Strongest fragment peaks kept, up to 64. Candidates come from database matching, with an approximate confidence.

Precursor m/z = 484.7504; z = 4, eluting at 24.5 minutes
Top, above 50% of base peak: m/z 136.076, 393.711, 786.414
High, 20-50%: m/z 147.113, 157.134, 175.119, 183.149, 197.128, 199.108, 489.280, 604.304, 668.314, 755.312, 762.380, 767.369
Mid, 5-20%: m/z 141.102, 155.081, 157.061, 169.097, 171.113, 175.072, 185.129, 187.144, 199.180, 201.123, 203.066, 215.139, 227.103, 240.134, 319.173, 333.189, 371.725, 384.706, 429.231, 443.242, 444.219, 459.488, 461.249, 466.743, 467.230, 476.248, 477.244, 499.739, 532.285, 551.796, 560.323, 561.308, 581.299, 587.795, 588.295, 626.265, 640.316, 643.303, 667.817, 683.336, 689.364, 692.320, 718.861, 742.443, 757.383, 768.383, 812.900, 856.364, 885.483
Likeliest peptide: TPLTSADEHVHSKLEGSK [0.90]
PTMs: none
Chemical formula: C82H134N24O30
Monoisotopic mass: 1934.9698 Da
Bonds covered: 9 of 17
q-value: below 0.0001
Measured neutral mass: 1934.972 Da
Residues whose order the peaks leave open: D7-E8, H9-V10, H11-S17
Labelled peaks:
y1 147.11
a2 171.11
b2 199.11
y8++ 443.24
y17++++ 459.49
y10++ 561.31
y12++ 683.34
y13++ 718.86
y14++ 762.38
y15++ 812.90
y8 885.48

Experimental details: Species listed for the study: Homo sapiens and Mus musculus. Recorded for this sample: strain: hiPSC-derived induced neurons; material: induced neurons; time: 3 weeks; extract: postsynaptic density fraction. The proteins had been digested by trypsin. Spectra were acquired by HCD fragmentation; the instrument was Q Exactive.